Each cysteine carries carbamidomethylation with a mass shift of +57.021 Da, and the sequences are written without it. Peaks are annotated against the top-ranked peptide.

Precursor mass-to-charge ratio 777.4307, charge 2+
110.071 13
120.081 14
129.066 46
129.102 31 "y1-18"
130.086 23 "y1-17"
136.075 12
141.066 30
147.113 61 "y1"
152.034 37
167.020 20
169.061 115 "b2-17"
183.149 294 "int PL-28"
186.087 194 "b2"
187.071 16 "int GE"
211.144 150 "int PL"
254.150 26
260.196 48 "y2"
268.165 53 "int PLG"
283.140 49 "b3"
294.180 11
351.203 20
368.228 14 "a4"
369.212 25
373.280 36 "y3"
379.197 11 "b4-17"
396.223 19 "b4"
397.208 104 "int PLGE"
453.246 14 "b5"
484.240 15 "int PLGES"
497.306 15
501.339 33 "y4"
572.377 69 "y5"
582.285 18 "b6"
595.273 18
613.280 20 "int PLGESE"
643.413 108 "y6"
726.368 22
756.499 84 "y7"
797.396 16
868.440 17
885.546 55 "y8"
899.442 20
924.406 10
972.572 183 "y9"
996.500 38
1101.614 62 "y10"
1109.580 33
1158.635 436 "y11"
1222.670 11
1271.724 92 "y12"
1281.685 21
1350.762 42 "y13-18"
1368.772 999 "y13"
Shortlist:
#1 GQPLGESEIAAQLLK (confident, 99%)
Elemental formula: C68H116N18O23; Calculated mass: 1552.8461 Da; Share of listed intensity explained: 88%; Backbone bonds with an ion: 13 of 14; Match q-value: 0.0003; Taxon: Nematostella vectensis; Neutral mass: 1552.847 Da; Order not shown by the fragments: G1-Q2

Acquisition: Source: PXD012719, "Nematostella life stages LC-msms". This one is from Nematostella vectensis. The protease here was trypsin. Instrument used: Q Exactive. The software merged each recognised isotope cluster into one peak at charge 1.